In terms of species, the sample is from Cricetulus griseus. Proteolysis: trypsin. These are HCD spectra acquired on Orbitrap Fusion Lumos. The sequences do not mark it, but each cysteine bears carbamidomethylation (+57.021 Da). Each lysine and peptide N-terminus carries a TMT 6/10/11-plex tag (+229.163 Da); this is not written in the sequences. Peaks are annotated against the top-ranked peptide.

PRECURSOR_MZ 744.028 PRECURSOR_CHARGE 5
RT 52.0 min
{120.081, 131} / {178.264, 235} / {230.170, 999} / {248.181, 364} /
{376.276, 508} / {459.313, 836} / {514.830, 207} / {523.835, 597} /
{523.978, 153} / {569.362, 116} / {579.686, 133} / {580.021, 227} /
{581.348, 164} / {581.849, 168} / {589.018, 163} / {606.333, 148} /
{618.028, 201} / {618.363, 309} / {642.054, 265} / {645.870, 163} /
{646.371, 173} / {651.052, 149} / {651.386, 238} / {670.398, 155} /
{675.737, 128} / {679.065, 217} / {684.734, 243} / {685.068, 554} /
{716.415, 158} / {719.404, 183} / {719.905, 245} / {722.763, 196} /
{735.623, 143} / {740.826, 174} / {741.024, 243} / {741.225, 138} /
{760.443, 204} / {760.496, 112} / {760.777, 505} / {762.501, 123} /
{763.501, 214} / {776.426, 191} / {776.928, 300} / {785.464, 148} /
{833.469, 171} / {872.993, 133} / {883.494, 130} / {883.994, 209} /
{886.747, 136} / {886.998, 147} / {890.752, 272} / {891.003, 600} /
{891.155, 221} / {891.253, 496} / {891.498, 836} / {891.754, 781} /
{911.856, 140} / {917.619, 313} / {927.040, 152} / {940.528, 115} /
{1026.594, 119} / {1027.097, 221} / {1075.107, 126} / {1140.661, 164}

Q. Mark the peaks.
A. 376.276 = y1 +K, 917.619 = y4 +PSK, 459.313 = y4++, 523.835 = y5++ +E, 581.348 = y6++ +D, 645.870 = y7++ +E, 719.404 = y8++ +F, 776.426 = y9++ +N, 883.494 = y11++ +TI, 606.333 = b9++, 589.018 = b12+++ +KPV, 618.028 = b13+++ +S, 651.052 = b14+++ +V, 1026.594 = b15++ +T, 684.734 = b15+++, 760.443 = b17+++ +IN, 514.830 = y5-H2O++, 569.362 = b3-NH3, 120.081 = F immonium, 230.170 = cleaved tag, 581.849 = y6++ iso1, 618.363 = b13+++ iso1, 646.371 = y7++ iso1, 651.386 = b14+++ iso1, 685.068 = b15+++ iso1, 719.905 = y8++ iso1, 760.777 = b17+++ iso1, 776.928 = y9++ iso1, 883.994 = y11++ iso1, 1027.097 = b15++ iso1

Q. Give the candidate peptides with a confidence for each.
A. VTRPNTSPEKPVSVTINFEDEPSKK
Match probability: 0.99
Next best: none in contention

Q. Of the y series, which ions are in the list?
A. y1, y4, y5, y6, y7, y8, y9 and y11.

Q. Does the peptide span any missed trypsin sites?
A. The missed-cleavage count is 1, with no cut after K24.

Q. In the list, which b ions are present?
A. b9, b12, b13, b14, b15 and b17.